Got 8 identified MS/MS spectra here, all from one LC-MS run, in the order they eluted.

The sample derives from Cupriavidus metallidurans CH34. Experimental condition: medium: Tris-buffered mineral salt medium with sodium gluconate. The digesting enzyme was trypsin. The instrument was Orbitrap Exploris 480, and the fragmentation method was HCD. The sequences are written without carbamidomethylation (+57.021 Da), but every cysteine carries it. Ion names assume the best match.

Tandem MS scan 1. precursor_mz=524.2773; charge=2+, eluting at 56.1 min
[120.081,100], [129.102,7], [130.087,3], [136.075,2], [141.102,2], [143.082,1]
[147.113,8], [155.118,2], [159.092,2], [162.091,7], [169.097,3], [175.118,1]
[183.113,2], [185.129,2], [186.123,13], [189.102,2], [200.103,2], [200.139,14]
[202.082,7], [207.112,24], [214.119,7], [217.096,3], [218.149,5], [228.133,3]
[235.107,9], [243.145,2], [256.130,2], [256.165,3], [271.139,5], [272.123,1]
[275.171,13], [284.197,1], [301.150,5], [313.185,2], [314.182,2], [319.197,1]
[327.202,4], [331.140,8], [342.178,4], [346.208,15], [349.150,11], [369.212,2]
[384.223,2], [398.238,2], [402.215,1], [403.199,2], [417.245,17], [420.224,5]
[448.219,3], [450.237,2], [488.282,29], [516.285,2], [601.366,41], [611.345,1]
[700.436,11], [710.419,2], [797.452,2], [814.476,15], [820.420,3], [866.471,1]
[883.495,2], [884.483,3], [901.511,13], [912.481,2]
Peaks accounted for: 129.102 [y_1-H2O]; 130.087 [y_1-NH3]; 147.113 [y_1]; 200.139 [a_2]; 218.149 [y_2]; 228.133 [b_2]; 319.197 [y_3]; 450.237 [y_4]; 820.420 [y_8]
ID: NIAEAVMTAK
Match confidence: 0.90
Close rivals: nothing close
Species: Cupriavidus metallidurans
Another precursor seems to contribute: FSNVLAAAGAK (2+), giving 235.107 [b_2]; 275.171 [y_3]; 346.208 [y_4]; 349.150 [b_3]; 417.245 [y_5]; 448.219 [b_4]; 488.282 [y_6]; 601.366 [y_7]; 700.436 [y_8]; 814.476 [y_9]; 901.511 [y_10]

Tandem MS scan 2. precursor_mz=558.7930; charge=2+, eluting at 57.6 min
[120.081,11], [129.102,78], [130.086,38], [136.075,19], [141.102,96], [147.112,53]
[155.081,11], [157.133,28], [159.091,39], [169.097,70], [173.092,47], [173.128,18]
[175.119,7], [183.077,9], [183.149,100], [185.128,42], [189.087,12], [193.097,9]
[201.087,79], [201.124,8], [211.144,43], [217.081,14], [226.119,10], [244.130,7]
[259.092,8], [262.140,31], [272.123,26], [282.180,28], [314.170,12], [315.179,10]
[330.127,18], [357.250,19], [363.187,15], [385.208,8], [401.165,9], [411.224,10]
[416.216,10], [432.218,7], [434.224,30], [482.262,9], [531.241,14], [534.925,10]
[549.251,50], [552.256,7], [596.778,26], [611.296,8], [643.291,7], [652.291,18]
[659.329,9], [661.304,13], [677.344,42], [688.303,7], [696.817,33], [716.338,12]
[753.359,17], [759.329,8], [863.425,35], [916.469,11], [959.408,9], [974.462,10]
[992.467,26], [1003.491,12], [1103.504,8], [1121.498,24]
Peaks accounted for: 129.102 [y_1-H2O]; 130.086 [y_1-NH3]; 147.112 [y_1]; 173.128 [a_2]; 201.124 [b_2]; 357.250 [y_3]; 716.338 [y_6]; 916.469 [y_8]; 1003.491 [y_9]
ID: LSSLEDDPLK
Match confidence: 0.90
Close rivals: nothing close
Species: Cupriavidus metallidurans
Another precursor seems to contribute: APLAEAEEWKDATDK (3+), giving 169.097 [b_2]; 262.140 [y_2]; 282.180 [b_3]; 363.187 [y_3]; 434.224 [y_4]; 482.262 [b_5]; 549.251 [y_5]; 677.344 [y_6]; 863.425 [y_7]; 992.467 [y_8]

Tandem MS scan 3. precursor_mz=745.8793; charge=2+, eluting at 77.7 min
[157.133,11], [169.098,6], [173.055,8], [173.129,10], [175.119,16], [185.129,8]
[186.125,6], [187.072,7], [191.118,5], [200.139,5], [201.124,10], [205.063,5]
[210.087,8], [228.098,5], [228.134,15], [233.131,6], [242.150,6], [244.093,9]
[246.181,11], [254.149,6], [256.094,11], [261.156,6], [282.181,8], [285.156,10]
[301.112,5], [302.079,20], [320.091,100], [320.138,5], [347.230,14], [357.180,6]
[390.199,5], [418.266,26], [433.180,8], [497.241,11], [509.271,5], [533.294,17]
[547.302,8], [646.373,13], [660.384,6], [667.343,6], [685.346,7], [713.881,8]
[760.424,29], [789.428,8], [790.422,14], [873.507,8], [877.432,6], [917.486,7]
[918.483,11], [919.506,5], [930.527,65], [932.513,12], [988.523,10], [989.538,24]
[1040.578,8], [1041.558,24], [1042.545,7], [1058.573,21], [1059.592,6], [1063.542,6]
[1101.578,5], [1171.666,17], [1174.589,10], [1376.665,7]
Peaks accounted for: 173.055 [b_2]; 173.129 [int. TV-CO]; 187.072 [int. DA]; 200.139 [int. IN-CO]; 201.124 [int. TV]; 205.063 [int. GM(ox)]; 228.134 [int. IN]; 242.150 [int. LQ]; 246.181 [y_2]; 256.094 [b_3-CH4SO]; 285.156 [int. GIN]; 302.079 [b_3-H2O]; 320.091 [b_3]; 347.230 [y_3]; 418.266 [y_4]; 433.180 [b_4]; 533.294 [y_5]; 646.373 [y_6]; 667.343 [b_7-CH4SO]; 713.881 [prec-CH4SO++]; 760.424 [y_7]; 873.507 [y_8]; 930.527 [y_9]; 1040.578 [y_10-H2O]; 1041.558 [y_10-NH3]; 1058.573 [y_10]; 1171.666 [y_11]
ID: DGM(ox)LQGINIDATVK
Match confidence: 0.99
Close rivals: nothing close
Species: Cupriavidus metallidurans

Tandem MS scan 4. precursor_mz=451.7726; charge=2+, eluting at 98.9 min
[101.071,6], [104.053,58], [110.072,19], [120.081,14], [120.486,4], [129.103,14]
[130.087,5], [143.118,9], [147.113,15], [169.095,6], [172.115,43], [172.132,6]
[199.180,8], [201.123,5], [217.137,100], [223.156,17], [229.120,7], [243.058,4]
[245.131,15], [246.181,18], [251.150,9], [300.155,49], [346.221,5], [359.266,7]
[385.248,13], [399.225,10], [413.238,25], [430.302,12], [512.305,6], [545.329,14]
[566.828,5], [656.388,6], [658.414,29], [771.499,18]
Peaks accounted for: 104.053 [imm(M)]; 129.103 [y_1-H2O]; 130.087 [y_1-NH3]; 147.113 [y_1]; 201.123 [int. LD-CO]; 217.137 [a_2]; 229.120 [int. LD]; 245.131 [b_2]; 246.181 [y_2]; 300.155 [int. LDA]; 359.266 [y_3]; 399.225 [int. DALV]; 413.238 [int. LLDA]; 430.302 [y_4]; 545.329 [y_5]; 658.414 [y_6]; 771.499 [y_7]
ID: MLLDALVK
Match confidence: 0.99
Close rivals: nothing close
Species: Cupriavidus metallidurans

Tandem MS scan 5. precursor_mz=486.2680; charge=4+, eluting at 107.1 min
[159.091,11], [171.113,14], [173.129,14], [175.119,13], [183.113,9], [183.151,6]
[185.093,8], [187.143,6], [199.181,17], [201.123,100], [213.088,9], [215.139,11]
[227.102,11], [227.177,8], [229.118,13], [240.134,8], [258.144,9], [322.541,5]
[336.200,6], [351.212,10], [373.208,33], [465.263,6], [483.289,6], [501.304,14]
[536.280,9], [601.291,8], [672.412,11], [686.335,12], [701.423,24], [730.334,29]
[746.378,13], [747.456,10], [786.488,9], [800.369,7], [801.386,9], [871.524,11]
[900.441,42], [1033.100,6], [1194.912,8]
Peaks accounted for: 171.113 [int. LG]; 201.123 [a_2]; 227.102 [int. PE]; 229.118 [b_2]; 258.144 [y_2-H2O]; 351.212 [y_6++]; 373.208 [y_3]; 483.289 [y_4-H2O]; 501.304 [y_4]; 536.280 [b_9++]; 701.423 [y_6]; 871.524 [y_8]
ID: DLSDRLEELGISLKPEK
Match confidence: 0.90
Close rivals: nothing close
Species: Cupriavidus metallidurans

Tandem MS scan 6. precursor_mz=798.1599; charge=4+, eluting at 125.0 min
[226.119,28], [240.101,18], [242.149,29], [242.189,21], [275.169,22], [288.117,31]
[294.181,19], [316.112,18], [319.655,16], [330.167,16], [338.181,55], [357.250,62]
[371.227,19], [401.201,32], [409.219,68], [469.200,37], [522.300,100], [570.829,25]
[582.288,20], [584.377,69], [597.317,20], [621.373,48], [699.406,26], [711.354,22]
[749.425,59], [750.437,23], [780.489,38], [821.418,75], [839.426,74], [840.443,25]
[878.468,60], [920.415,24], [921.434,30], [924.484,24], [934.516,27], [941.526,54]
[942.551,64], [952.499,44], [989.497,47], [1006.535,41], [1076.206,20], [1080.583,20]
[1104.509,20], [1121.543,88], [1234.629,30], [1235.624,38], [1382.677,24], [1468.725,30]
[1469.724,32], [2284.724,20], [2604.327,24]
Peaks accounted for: 226.119 [int. PGA]; 242.149 [int. IQ]; 288.117 [int. TDA]; 338.181 [y_2]; 371.227 [b_3]; 401.201 [int. LTDA]; 409.219 [y_3]; 469.200 [int. PGAGGE]; 522.300 [y_4]; 621.373 [y_5]; 749.425 [y_6]; 821.418 [b_9-H2O]; 839.426 [b_9]; 878.468 [y_7]; 934.516 [b_10-H2O]; 952.499 [b_10]; 989.497 [y_8-NH3]; 1006.535 [y_8]; 1080.583 [b_11]; 1121.543 [y_9]; 1234.629 [y_10]; 1235.624 [y_10 iso1]; 1382.677 [b_26-NH3++]; 1468.725 [y_12]; 1469.724 [y_12 iso1]
ID: ELKPGAGGEIQLTDAIQSM(ox)LDQEQVLAYR
Match confidence: 0.99
Close rivals: nothing close
Species: Cupriavidus metallidurans

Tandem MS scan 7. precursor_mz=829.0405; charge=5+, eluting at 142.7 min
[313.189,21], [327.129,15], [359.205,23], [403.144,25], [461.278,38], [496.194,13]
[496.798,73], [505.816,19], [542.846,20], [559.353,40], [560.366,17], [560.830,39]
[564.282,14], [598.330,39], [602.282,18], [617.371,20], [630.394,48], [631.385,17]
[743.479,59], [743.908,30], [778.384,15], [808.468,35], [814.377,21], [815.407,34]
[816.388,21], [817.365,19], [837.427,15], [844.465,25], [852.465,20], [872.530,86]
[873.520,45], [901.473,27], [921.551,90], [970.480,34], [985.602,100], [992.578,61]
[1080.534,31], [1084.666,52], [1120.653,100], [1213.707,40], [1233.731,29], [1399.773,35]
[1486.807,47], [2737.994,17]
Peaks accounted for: 313.189 [int. LAQ]; 403.144 [int. SDAE]; 461.278 [b_8++]; 496.798 [b_9++]; 542.846 [y_10++]; 559.353 [y_5]; 560.830 [b_10++]; 598.330 [b_5]; 617.371 [b_11++]; 630.394 [y_6]; 743.479 [y_7]; 743.908 [y_14++]; 808.468 [b_7]; 872.530 [y_8]; 901.473 [y_17++]; 921.551 [b_8]; 985.602 [y_9]; 992.578 [b_9]; 1084.666 [y_10]; 1120.653 [b_10]; 1213.707 [y_11]; 1233.731 [b_11]; 1399.773 [y_13]; 1486.807 [y_14]
ID: AQELRPLLAQIYNESGKAEDLDSLSDAEVLELAGNLKK
Match confidence: 0.90
Close rivals: nothing close
Species: Cupriavidus metallidurans

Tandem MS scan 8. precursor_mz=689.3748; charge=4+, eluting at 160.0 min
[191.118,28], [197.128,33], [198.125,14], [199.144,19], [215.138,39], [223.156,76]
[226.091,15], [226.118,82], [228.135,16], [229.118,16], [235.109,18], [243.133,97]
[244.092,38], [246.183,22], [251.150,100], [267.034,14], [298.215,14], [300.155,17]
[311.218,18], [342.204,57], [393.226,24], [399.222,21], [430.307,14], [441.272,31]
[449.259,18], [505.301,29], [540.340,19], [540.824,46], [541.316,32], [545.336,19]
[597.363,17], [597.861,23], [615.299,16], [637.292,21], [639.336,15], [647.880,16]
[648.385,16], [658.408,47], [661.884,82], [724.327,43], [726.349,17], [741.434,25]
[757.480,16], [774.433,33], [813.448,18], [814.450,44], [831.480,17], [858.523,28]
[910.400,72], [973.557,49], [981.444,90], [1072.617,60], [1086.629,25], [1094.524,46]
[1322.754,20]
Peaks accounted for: 223.156 [a_2]; 251.150 [b_2]; 298.215 [int. LAL]; 393.226 [y_3]; 399.222 [b_8++]; 505.301 [b_10++]; 540.824 [b_11++]; 597.363 [b_12++]; 597.861 [b_12++ iso1]; 637.292 [y_5]; 661.884 [b_13++]; 724.327 [y_6]; 774.433 [b_15++]; 910.400 [y_7]; 981.444 [y_8]; 1094.524 [y_9]; 1322.754 [b_13]
ID: HLPAALHGVLALEPQIIAWSEDFAR
Match confidence: 0.99
Close rivals: nothing close
Species: Cupriavidus metallidurans
Another precursor seems to contribute: IEVVVAENQLDTVLDAIVK (3+), giving 243.133 [b_2]; 246.183 [y_2]; 342.204 [b_3]; 441.272 [b_4]; 540.340 [b_5]; 757.480 [y_7]; 973.557 [y_9]